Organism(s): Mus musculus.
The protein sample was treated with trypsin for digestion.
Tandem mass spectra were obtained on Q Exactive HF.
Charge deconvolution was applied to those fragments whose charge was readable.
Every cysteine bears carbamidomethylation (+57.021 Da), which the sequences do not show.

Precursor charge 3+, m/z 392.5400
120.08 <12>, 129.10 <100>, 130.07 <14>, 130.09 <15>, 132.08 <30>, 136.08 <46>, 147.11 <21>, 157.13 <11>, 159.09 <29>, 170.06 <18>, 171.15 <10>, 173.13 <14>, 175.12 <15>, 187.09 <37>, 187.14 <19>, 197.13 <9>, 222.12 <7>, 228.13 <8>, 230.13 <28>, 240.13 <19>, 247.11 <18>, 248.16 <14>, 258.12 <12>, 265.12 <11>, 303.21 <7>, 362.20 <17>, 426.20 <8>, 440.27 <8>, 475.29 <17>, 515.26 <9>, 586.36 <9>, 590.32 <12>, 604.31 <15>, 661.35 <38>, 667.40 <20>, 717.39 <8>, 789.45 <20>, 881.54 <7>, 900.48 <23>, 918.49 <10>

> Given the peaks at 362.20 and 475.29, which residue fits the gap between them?
The step is 113.09; leucine or isoleucine (L/I) has residue mass 113.08 and matches it.

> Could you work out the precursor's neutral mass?
1174.598 Da, found by subtracting 1.00728 from the m/z and multiplying the difference by 3.

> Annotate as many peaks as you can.
147.11,y1
248.16,y2
362.20,y3
475.29,y4
590.32,y5
661.35,y6
789.45,y7
918.49,y8
258.12,b2
515.26,b4
129.10,y1-H2O
130.09,y1-NH3
900.48,y8-H2O
230.13,a2
159.09,imm W

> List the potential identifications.
AWEKADINTK 0.99

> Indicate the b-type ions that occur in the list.
b2 and b4.

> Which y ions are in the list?
y1, y2, y3, y4, y5, y6, y7 and y8.

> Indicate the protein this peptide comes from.
Large ribosomal subunit protein eL14 (Rpl14, Q9CR57), residues 76 to 85 (not unique: other genes encoding it, 1).

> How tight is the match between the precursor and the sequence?
From the calculated m/z, 392.5400, an error of -0.1 ppm follows.